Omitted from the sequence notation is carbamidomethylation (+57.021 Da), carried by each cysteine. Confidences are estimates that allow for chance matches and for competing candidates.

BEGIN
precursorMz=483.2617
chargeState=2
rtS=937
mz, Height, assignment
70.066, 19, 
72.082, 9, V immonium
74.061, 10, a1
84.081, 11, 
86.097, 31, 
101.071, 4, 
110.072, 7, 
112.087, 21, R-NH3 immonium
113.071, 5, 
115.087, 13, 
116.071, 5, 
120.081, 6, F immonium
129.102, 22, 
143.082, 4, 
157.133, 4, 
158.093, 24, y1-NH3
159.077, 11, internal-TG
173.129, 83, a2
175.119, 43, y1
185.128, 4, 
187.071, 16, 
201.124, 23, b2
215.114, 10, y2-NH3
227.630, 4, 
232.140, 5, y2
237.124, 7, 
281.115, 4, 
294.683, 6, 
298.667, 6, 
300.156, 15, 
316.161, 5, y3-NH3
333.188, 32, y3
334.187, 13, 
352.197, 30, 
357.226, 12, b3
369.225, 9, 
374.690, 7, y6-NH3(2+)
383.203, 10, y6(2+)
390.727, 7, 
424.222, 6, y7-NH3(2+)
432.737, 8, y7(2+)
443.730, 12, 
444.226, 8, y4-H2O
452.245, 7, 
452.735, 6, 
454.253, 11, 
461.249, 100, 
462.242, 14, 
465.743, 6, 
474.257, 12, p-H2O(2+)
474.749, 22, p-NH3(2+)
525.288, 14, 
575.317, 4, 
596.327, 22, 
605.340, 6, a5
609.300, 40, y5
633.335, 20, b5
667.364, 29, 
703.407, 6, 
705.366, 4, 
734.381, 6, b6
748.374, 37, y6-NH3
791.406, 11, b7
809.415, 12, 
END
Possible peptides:
1. TVRFETGR (0.99)
Formula: C41H68N14O13
Monoisotopic mass: 964.5090 Da
Precursor error: -0.2 ppm
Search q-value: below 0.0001
Protein match: Polyribonucleotide nucleotidyltransferase (pnp, Q0RDT1)
Position in protein: 20-27
Stretches of unproven order: F4-E5

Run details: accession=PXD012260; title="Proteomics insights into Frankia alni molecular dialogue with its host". Origin (species): Frankia alni ACN14a. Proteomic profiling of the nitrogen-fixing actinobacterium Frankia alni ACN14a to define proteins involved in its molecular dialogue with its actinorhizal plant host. Recorded for this sample: strain: ACN14a. The digest was prepared with trypsin. The instrument was Q Exactive.